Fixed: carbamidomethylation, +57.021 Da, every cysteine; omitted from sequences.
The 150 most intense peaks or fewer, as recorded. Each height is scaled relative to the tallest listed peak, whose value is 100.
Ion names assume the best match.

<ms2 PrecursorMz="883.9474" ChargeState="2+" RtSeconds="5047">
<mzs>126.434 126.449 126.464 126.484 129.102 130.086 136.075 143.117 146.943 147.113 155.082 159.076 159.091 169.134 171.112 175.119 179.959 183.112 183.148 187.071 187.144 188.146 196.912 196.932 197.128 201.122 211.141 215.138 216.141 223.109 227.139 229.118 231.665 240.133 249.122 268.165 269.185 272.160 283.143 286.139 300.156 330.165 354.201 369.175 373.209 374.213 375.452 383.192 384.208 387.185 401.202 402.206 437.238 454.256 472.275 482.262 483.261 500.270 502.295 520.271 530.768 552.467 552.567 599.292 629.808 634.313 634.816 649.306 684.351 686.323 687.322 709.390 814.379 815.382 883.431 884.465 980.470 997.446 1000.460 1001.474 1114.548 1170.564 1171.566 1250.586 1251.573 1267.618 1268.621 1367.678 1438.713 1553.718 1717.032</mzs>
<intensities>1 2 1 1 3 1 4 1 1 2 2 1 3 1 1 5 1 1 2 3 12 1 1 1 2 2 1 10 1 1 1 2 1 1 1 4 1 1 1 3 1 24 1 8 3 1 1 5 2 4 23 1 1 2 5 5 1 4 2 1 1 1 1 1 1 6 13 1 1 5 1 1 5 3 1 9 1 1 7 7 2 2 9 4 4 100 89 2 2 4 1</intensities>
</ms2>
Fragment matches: 175.119 = y1 | 599.292 = y4 | 686.323 = y5 | 814.379 = y6 | 1000.460 = y7 | 1170.564 = y9 | 1267.618 = y10 | 634.313 = y10 2+ | 215.138 = b2 | 330.165 = b3 | 401.202 = b4 | 500.270 = b5 | 1250.586 = y10-NH3 | 197.128 = b2-H2O | 383.192 = b4-H2O | 482.262 = b5-H2O | 187.144 = a2 | 373.209 = a4 | 472.275 = a5 | 143.117 = internal AV-CO | 155.082 = internal PG | 159.076 = internal DA-CO | 171.112 = internal AV | 187.071 = internal DA | 201.122 = internal LD-CO | 229.118 = internal LD | 268.165 = internal AVP | 286.139 = internal DAV | 300.156 = internal LDA | 136.075 = imm. Y | 159.091 = imm. W | 188.146 = a2 isotope | 216.141 = b2 isotope | 374.213 = a4 isotope | 402.206 = b4 isotope | 483.261 = b5-H2O isotope | 687.322 = y5 isotope | 815.382 = y6 isotope | 1268.621 = y10 isotope
What it could be:
1. TLDAVPGLWQSYFNR - 0.99
Modified residues: none
Elemental formula: C82H119N21O23
Error: +0.8 ppm
Share of listed intensity explained: 76%
Precursor neutral mass: 1765.880 Da
Residues the ladder does not order: T1-L2, G7-L8, Y12-N14

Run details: Origin (species): Sordaria macrospora. Conditions of this sample: strain: R19027 (wild type); genotype: wild type; genome: PRJNA391581; material: mycelium; time: 7 days; medium: BMM liquid medium; method: trypsin digestion, pH 8. Proteolysis was carried out with trypsin.